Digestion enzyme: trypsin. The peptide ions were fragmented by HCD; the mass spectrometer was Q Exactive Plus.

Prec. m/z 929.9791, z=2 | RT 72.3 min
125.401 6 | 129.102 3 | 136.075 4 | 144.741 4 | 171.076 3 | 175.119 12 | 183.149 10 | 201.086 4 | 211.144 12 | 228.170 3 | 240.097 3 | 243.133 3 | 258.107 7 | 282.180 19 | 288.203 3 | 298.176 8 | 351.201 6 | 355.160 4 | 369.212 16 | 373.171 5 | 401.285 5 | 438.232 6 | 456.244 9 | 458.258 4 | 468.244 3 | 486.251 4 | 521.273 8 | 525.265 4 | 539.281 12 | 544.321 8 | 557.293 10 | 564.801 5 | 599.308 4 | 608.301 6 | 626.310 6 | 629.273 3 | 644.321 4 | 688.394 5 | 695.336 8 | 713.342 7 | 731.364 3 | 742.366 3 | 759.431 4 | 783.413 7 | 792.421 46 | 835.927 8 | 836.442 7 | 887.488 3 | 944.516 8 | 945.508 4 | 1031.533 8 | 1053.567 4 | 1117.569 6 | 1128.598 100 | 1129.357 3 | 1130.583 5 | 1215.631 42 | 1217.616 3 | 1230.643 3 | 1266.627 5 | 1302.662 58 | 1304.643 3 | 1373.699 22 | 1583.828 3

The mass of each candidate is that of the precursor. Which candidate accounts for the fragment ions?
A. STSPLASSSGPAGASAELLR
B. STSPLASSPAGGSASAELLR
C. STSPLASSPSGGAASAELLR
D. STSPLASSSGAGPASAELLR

C, STSPLASSPSGGAASAELLR.

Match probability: 0.99
Peak assignments:
ion	m/z
y(12)	1128.598
y(14)	1302.662
y(17)++	792.421
y(13)	1215.631
y(15)	1373.699
internal PLA	282.180
internal SPLA	369.212
b(6)-H2O	539.281
y(1)	175.119
internal PL	211.144
b(6)	557.293
internal PL-CO	183.149
internal PLASS	456.244
y(10)	944.516
y(18)++	835.927
y(11)	1031.533
internal SPL	298.176
y(17)-H2O++	783.413
b(3)-H2O	258.107
b(8)-H2O	713.342
b(7)-H2O	626.310
y(12)++	564.801
y(6)	688.394
b(4)	373.171
y(3)	401.285
a(5)	458.258
b(5)	486.251
b(4)-H2O	355.160
y(7)	759.431
b(7)	644.321
internal AE	201.086
y(13)-H2O++	599.308
y(9)	887.488
y(17)	1583.828
b(2)-H2O	171.076
y(2)	288.203
b(5)-H2O	468.244
b(8)	731.364
internal EL	243.133